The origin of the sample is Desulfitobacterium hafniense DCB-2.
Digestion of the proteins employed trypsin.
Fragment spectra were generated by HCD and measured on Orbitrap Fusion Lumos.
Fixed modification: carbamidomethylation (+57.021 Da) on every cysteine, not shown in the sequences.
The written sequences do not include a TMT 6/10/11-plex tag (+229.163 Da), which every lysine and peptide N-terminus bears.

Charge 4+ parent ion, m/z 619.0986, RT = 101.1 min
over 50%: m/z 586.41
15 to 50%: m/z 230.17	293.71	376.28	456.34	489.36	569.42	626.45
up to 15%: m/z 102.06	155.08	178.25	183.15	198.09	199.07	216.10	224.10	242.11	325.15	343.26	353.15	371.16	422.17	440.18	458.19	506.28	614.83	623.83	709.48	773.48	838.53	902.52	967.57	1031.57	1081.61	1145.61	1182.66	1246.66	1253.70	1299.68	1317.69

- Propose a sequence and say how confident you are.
  ILIGM[Oxidation]EENTAPGSESIPLK (high, 99%)

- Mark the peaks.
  {"imm E": 102.06, "internal PG": 155.08, "internal NT-H2O": 198.09, "internal NT": 216.10, "internal PGS-H2O": 224.10, "whole tag": 230.17, "internal PGS": 242.11, "y3^2": 293.71, "b1": 343.26, "internal PGSE": 371.16, "y1": 376.28, "b2": 456.34, "internal PGSES": 458.19, "y2": 489.36, "b3": 569.42, "y3": 586.41, "b4": 626.45, "b5-CH4SO": 709.48, "b5": 773.48, "b6-CH4SO": 838.53, "b6": 902.52, "b7-CH4SO": 967.57, "b7": 1031.57, "b8-CH4SO": 1081.61, "b8": 1145.61, "b9-CH4SO": 1182.66, "b9": 1246.66, "b10-CH4SO": 1253.70, "b10-H2O": 1299.68, "b10": 1317.69}